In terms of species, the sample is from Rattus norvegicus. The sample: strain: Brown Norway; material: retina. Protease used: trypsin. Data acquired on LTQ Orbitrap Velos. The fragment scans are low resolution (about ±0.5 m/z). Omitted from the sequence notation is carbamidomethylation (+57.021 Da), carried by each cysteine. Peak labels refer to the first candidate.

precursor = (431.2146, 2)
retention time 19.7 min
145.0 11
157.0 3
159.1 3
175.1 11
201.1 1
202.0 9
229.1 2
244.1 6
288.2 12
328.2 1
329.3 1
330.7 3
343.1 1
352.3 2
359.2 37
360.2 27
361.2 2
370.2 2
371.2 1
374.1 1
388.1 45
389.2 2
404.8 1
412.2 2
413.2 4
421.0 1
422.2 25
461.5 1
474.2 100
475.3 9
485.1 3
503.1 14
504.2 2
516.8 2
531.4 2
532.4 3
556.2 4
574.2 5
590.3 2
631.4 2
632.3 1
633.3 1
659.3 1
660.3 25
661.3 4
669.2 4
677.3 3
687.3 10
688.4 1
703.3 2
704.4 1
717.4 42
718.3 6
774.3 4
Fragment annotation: 175.1 is y(1); 288.2 is y(2); 359.2 is y(3); 474.2 is y(4); 660.3 is y(5); 330.7 is y(5)++; 717.4 is y(6); 774.3 is y(7); 145.0 is b(2); 202.0 is b(3); 388.1 is b(4); 503.1 is b(5); 574.2 is b(6); 687.3 is b(7); 157.0 is y(1)-H2O; 485.1 is b(5)-H2O; 556.2 is b(6)-H2O; 669.2 is b(7)-H2O; 422.2 is parent-H2O++; 159.1 is W immonium; 389.2 is b(4) M+1; 475.3 is y(4) M+1; 504.2 is b(5) M+1; 661.3 is y(5) M+1; 688.4 is b(7) M+1; 718.3 is y(6) M+1
Peptide: SGGWDALR, probability 99%
Modifications: none | Elemental formula: C37H56N12O12 | Mass error: +0.7 ppm | Matched intensity: 84% | Backbone bonds with an ion: 7 of 7 | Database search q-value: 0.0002 | Protein match: Phakinin (Bfsp2, D3ZER2) | Location: 148-155 | Neutral mass: 860.415 Da